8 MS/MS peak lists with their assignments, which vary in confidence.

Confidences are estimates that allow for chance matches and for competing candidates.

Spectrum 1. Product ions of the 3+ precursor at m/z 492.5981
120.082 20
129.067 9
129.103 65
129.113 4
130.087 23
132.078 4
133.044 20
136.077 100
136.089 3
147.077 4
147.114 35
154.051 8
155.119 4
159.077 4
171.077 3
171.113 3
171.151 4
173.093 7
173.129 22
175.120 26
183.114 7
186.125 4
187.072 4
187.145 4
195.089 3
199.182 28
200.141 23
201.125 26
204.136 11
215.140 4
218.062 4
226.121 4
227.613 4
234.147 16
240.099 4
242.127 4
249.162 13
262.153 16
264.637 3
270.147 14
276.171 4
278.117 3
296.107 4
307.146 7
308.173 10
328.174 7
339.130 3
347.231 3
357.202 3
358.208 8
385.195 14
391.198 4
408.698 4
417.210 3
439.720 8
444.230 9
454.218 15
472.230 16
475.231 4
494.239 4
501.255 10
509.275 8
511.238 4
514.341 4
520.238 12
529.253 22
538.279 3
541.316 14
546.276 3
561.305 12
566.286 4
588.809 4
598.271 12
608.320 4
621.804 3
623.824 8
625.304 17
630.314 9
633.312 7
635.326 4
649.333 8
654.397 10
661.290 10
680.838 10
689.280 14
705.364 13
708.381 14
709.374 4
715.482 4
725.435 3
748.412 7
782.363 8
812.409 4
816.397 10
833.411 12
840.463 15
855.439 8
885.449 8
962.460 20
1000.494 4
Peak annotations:
- 175.120: y1 +R
- 262.153: y2 +S
- 391.198: y3 +E
- 520.238: y4 +E
- 705.364: y5 +K[+57.0215]
- 833.411: y6 +Q
- 417.210: y6++
- 962.460: y7 +E
- 538.279: y8++ +I
- 625.304: y10++ +SS
- 816.397: y6-NH3
- 408.698: y6-NH3++
- 199.182: a2
- 129.113: R immonium
Candidate sequences:
1) IISSIEQK[+57.0215]EESR (0.75)

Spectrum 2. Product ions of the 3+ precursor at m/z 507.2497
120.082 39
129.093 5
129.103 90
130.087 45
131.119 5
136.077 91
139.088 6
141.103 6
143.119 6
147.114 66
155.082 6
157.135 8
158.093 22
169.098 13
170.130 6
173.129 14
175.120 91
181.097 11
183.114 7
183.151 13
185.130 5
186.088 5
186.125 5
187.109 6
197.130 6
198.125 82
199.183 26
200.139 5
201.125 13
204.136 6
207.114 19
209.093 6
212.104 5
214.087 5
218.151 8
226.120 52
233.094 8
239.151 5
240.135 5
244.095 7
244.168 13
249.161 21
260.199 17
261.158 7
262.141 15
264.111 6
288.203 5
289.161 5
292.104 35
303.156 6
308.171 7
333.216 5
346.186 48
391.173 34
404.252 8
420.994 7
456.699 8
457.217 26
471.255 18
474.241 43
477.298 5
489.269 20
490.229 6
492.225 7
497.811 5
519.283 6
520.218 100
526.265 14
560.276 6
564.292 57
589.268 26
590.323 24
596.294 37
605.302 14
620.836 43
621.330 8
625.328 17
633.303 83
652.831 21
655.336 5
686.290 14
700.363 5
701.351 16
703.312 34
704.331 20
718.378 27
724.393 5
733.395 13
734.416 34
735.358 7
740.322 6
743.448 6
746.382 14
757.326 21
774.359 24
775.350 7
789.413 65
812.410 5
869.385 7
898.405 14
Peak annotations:
- 175.120: y1 +R
- 289.161: y2 +N
- 346.186: y3 +G
- 474.241: y4 +Q
- 589.268: y5 +D
- 703.312: y6 +N
- 774.359: y7 +A
- 292.104: b3 +N[-17.0265]GH
- 391.173: b4 +V
- 520.218: b5 +E
- 633.303: b6 +I
- 746.382: b7 +I
- 158.093: y1-NH3
- 457.217: y4-NH3
- 686.290: y6-NH3
- 757.326: y7-NH3
- 264.111: a3
- 605.302: a6
Candidate sequences:
1) N[-17.0265]GHVEIIANDQGNR (0.70)

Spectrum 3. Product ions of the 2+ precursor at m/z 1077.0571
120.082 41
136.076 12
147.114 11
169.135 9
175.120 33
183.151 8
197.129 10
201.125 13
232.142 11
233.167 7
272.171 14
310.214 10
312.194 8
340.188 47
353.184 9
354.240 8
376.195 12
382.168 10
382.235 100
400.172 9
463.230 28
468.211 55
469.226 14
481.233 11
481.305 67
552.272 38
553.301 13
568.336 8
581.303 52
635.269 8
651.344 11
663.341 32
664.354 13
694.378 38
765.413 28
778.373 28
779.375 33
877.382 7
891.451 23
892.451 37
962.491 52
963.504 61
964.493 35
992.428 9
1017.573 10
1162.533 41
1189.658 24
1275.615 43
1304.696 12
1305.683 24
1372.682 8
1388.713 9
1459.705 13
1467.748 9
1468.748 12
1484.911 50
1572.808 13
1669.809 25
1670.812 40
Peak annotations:
- 175.120: y1 +R
- 635.269: y5
- 877.382: y7 +EL
- 992.428: y8 +D
- 1162.533: y10 +GL
- 1275.615: y11 +L
- 1388.713: y12 +I
- 1459.705: y13 +A
- 1572.808: y14 +I
- 353.184: b3 +[-18.0106]-ELQ
- 468.211: b4 +D
- 581.303: b5 +I
- 694.378: b6 +I
- 765.413: b7 +A
- 892.451: y16-NH3++
- 197.129: a2
- 553.301: a5
Candidate sequences:
1) [-18.0106]-ELQDIIAILGLDELSEEDR (0.75)

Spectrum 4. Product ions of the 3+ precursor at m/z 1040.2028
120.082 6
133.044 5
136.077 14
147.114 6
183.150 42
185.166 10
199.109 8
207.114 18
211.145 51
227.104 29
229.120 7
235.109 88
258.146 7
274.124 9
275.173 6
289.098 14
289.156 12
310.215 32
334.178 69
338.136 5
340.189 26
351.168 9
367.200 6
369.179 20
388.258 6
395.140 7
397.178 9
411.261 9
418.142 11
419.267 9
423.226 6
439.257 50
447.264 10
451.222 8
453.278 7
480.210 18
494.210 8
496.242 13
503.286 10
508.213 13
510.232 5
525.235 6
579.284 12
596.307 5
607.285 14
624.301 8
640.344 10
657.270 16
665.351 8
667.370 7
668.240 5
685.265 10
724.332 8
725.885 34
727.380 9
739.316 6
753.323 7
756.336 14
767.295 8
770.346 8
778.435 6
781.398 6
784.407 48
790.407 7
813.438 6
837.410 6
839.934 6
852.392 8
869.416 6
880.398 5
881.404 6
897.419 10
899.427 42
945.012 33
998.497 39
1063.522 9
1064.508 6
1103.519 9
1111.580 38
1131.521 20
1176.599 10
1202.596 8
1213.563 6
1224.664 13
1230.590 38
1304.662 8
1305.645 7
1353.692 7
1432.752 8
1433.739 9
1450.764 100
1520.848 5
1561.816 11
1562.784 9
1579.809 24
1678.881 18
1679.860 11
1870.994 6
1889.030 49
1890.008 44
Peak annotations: no assignments
Candidate sequences: unidentified

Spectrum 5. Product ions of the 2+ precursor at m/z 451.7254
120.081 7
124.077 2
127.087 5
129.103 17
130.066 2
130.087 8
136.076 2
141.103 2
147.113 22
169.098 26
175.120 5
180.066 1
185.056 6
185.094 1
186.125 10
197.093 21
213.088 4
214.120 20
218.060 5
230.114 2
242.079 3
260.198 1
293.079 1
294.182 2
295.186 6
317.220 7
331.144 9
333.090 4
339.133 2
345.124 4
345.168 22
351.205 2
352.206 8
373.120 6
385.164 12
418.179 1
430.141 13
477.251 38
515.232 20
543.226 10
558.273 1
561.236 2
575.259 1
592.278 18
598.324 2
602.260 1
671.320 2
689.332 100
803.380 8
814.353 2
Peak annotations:
- 147.113: y1 +K
- 260.198: y2 +L
- 317.220: y3 +G
- 477.251: y4 +C[+57.0215]
- 592.278: y5 +D
- 689.332: y6 +P
- 345.168: y6++
- 803.380: y7 +N
- 214.120: b2 +VN
- 129.103: y1-H2O
- 130.087: y1-NH3
- 671.320: y6-H2O
- 197.093: b2-NH3
- 186.125: a2
- 185.094: int PD-CO
- 213.088: int PD
- 218.060: int C[+57.0215]G
- 331.144: int C[+57.0215]GL
- 333.090: int DC[+57.0215]G
- 373.120: int PDC[+57.0215]
- 430.141: int PDC[+57.0215]G
- 543.226: int PDC[+57.0215]GL
Candidate sequences:
1) VNPDC[+57.0215]GLK (0.99)

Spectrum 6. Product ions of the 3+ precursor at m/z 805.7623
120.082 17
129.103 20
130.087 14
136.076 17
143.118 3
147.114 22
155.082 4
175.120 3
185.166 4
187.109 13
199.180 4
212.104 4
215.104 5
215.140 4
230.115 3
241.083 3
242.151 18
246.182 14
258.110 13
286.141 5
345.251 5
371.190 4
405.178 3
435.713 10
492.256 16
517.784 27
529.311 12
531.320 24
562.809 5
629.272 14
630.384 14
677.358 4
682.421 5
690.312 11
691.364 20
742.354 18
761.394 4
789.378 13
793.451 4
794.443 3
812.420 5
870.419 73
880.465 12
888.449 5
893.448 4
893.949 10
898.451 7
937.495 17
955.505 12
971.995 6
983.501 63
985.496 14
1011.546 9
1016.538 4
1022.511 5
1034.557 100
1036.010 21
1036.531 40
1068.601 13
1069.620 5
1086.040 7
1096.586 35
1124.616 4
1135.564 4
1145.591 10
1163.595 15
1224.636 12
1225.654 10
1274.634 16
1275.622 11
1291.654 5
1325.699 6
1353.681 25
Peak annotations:
- 147.114: y1 +K
- 246.182: y2 +V
- 345.251: y3 +V
- 531.320: y5 +GE
- 630.384: y6 +V
- 793.451: y7 +Y
- 880.465: y8 +S
- 937.495: y9 +G
- 1034.557: y10 +P
- 517.784: y10++
- 1163.595: y11 +E
- 1291.654: y12 +Q
- 898.451: b7
- 1011.546: b8 +L
- 1124.616: b9 +L
- 562.809: b9++
- 691.364: b11++ +QE
- 893.448: b15++
- 1036.010: b18++ +VGE
- 129.103: y1-H2O
- 130.087: y1-NH3
- 1016.538: y10-H2O
- 1145.591: y11-H2O
- 1274.634: y12-NH3
- 286.141: int VGE
- 405.178: int PGSY
- 136.076: Y immonium
Candidate sequences:
1) M[+15.9949]LRE[-18.0106]ELQLLQEPGSYVGEVVK (0.45)
2) M[+15.9949]LREE[-18.0106]LQLLQEPGSYVGEVVK (0.45)
The site of the modification is ambiguous.

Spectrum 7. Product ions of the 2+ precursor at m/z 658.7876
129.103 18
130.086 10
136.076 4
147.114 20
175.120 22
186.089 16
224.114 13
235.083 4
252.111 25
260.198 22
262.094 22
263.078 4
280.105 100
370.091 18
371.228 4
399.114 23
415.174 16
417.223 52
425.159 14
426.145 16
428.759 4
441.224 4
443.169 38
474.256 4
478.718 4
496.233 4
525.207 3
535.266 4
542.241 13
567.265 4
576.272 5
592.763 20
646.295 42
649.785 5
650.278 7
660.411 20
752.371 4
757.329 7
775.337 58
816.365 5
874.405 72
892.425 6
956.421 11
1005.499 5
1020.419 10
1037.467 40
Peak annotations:
- 175.120: y1 +R
- 417.223: y4 +AGN
- 646.295: y7 +GGD
- 775.337: y8 +E
- 874.405: y9 +V
- 1037.467: y10 +Y
- 280.105: b2 +[+27.9949]-NH
- 443.169: b3 +Y
- 542.241: b4 +V
- 757.329: y8-H2O
- 262.094: b2-H2O
- 263.078: b2-NH3
- 425.159: b3-H2O
- 426.145: b3-NH3
- 525.207: b4-NH3
- 252.111: a2
- 415.174: a3
- 649.785: precursor-H2O++
- 650.278: precursor-NH3++
- 136.076: Y immonium
Candidate sequences:
1) [+27.9949]-NHYVEGGDAGNR (0.85)

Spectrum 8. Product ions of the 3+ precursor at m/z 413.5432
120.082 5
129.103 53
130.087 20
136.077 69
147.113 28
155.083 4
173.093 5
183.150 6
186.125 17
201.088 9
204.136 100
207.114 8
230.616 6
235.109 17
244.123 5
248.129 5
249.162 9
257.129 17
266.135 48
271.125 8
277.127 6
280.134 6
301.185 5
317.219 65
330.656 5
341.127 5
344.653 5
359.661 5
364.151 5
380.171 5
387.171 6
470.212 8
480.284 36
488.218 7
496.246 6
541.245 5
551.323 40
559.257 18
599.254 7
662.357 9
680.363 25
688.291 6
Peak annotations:
- 147.113: y1 +K
- 204.136: y2 +G
- 317.219: y3 +L
- 480.284: y4 +Y
- 551.323: y5 +A
- 680.363: y6 +E
- 387.171: b3 +M[+15.9949]KE[-18.0106]
- 488.218: b4 +T
- 559.257: b5 +A
- 280.134: b5++
- 688.291: b6 +E
- 344.653: b6++
- 380.171: b7++ +A
- 129.103: y1-H2O
- 130.087: y1-NH3
- 186.125: y2-H2O
- 662.357: y6-H2O
- 470.212: b4-H2O
- 541.245: b5-H2O
- 271.125: b5-H2O++
- 155.083: int TA-H2O
- 173.093: int TA
- 201.088: int AE
- 207.114: int AY-CO
- 235.109: int AY
- 364.151: int EAY
- 136.077: Y immonium
Candidate sequences:
1) M[+15.9949]KE[-18.0106]TAEAYLGK (0.55)
2) M[+15.9949]KET[-18.0106]AEAYLGK (0.35)
The site of the modification is ambiguous.

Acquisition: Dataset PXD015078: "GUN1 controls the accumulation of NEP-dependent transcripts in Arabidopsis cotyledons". Biological source: Arabidopsis thaliana. Protein cleavage by trypsin. Measurements were performed with Q Exactive as the instrument.